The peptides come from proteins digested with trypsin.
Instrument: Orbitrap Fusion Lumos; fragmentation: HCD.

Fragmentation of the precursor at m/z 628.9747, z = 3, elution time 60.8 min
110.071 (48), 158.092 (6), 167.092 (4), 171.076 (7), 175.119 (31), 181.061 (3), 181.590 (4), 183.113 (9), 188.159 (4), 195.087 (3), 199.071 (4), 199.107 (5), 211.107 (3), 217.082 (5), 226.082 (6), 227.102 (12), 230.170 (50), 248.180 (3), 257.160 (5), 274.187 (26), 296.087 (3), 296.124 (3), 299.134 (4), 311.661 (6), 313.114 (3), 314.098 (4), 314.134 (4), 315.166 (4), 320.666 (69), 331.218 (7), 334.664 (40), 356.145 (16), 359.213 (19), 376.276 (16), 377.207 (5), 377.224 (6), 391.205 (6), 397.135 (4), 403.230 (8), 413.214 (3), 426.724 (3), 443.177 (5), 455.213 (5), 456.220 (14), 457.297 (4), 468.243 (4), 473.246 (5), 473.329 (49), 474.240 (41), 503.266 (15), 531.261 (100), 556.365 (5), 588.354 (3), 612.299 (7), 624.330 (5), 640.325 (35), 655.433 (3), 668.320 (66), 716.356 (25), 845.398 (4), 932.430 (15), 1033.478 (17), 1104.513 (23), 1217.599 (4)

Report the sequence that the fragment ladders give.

Since the precursor at m/z 628.9747 has charge 3+, its neutral mass is 1883.902 Da.

y ladder as read from the C-terminus, with water plus a proton (19.018) as the base:
y1 175.119: +156.101 = R
y2 274.187: +99.068 = V
y3 403.230: +129.043 = E
y 716.356: +313.126 = a stretch that the mass alone does not identify
y 845.398: +129.042 = E
y 932.430: +87.032 = S
y 1033.478: +101.048 = T
y 1104.513: +71.035 = A
y 1217.599: +113.086 = L/I
From the last y ion to the whole peptide (MH+): 667.31 = a stretch that the mass alone does not identify

b series, read from the N-terminus, starting from a proton (1.007):
b1 359.213: +358.206 = E with the terminal +229.16
b2 474.240: +115.027 = a gap consistent with D
b3 531.261: +57.021 = G
b4 668.320: +137.059 = H

Result: [TMT6plex]-E(115.027 Da)GHLATSE(313.126 Da)EVR, incomplete where a mass is shown. Any L could be I.

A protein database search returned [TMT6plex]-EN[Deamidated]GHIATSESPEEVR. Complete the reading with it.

115.027 = N[Deamidated] (calculated 115.027)
313.126 = SPE (calculated 313.127)
Total: 1883.906 Da calculated, 1883.902 Da from the precursor.

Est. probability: 0.99
Assigned peaks: y1 +R 175.119, y2 +V 274.187, y3 +E 403.230, y5 2+ +PE 315.166, y6 +S 716.356, y7 +E 845.398, y8 +S 932.430, y9 +T 1033.478, y10 +A 1104.513, y11 +I 1217.599, b1 +[TMT6plex]-E 359.213, b2 +N[Deamidated] 474.240, b3 +G 531.261, b4 +H 668.320, b4 2+ 334.664, b5 2+ +I 391.205, b6 2+ +A 426.724, y1-NH3 158.092, y2-NH3 257.160, y5-NH3 612.299, b7-H2O 2+ 468.243, a1 331.218, a3 503.266, a4 640.325, int. GH-CO 167.092, int. GH 195.087, int. SE-H2O 199.071, int. PE-CO 199.107, int. SE 217.082, int. PE 227.102, int. ESP-H2O 296.124, int. ESP 314.134, int. PEE 356.145, int. ESPE 443.177, int. PEEV 455.213, H immonium 110.071, intact tag 230.170